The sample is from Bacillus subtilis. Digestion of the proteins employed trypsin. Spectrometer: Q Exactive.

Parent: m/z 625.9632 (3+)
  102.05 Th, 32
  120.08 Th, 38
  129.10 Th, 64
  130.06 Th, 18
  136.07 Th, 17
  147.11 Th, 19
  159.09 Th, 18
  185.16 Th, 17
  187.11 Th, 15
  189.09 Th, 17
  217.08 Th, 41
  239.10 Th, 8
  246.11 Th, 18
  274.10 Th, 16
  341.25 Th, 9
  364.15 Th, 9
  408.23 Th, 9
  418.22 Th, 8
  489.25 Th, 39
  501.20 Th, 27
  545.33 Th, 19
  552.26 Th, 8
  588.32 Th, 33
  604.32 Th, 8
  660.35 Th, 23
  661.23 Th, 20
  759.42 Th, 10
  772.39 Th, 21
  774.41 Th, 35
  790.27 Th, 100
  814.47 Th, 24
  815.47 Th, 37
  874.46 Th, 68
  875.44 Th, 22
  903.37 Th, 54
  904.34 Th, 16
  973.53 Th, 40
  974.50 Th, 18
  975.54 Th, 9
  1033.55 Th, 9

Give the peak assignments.
y1 +K (147.11); y5 (545.33); y6 +D (660.35); y7 +V (759.42); y8 +D (874.46); y9 +V (973.53); b5 (501.20); b6 +C[Carbamidomethyl] (661.23); b7 +E (790.27); b8 +L (903.37); y1-H2O (129.10); y3-H2O (341.25); E immonium (102.05)

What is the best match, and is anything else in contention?
RDGGDC[Carbamidomethyl]ELVDVDEGIVK
Posterior probability: 99%

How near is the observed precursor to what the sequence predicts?
Calculated m/z 625.9633 implies an error of -0.1 ppm.

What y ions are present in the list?
y1, y5, y6, y7, y8 and y9.

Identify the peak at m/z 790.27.
The ion at m/z 790.27 is b7, corresponding to the first 7 residues (RDGGDCE), charge 1+.